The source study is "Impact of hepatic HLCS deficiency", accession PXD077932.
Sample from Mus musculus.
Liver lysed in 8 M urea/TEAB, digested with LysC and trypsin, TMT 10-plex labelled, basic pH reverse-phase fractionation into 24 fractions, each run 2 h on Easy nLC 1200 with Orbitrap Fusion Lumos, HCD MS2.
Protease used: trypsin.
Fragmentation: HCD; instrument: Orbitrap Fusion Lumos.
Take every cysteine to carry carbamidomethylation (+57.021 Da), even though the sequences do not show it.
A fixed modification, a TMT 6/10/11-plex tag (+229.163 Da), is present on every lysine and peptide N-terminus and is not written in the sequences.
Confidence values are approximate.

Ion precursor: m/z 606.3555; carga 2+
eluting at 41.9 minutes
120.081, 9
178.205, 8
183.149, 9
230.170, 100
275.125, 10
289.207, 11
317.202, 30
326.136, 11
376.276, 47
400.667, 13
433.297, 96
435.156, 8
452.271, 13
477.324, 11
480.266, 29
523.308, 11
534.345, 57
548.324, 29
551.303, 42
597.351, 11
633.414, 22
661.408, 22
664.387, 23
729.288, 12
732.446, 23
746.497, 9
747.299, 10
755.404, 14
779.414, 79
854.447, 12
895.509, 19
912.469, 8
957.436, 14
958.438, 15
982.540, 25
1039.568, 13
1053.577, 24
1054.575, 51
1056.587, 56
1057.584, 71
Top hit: SYALN[+0.9840]GK
Estimated confidence: 0.99
Other contenders: none close
Chemical formula: C49[13C]8H92N10[15N]2O16
Monoisotopic mass: 1210.6963 Da
Precursor error: +0.1 ppm
Cleavages seen: 6 of 6
Organism: Mus musculus
Neutral mass: 1210.696 Da
Order not shown by the fragments: none
Interpreted peaks:
120.081, 9 = unassigned
178.205, 8 = unassigned
183.149, 9 = unassigned
230.170, 100 = tag ion
275.125, 10 = unassigned
289.207, 11 = a1
317.202, 30 = b1
326.136, 11 = unassigned
376.276, 47 = y1
400.667, 13 = unassigned
433.297, 96 = y2
435.156, 8 = unassigned
452.271, 13 = a2
477.324, 11 = unassigned
480.266, 29 = b2
523.308, 11 = a3
534.345, 57 = unassigned
548.324, 29 = y3
551.303, 42 = b3
597.351, 11 = p-H2O 2+
633.414, 22 = unassigned
661.408, 22 = y4
664.387, 23 = b4
729.288, 12 = unassigned
732.446, 23 = y5
746.497, 9 = unassigned
747.299, 10 = unassigned
755.404, 14 = unassigned
779.414, 79 = b5
854.447, 12 = unassigned
895.509, 19 = y6
912.469, 8 = unassigned
957.436, 14 = unassigned
958.438, 15 = unassigned
982.540, 25 = unassigned
1039.568, 13 = unassigned
1053.577, 24 = unassigned
1054.575, 51 = unassigned
1056.587, 56 = unassigned
1057.584, 71 = unassigned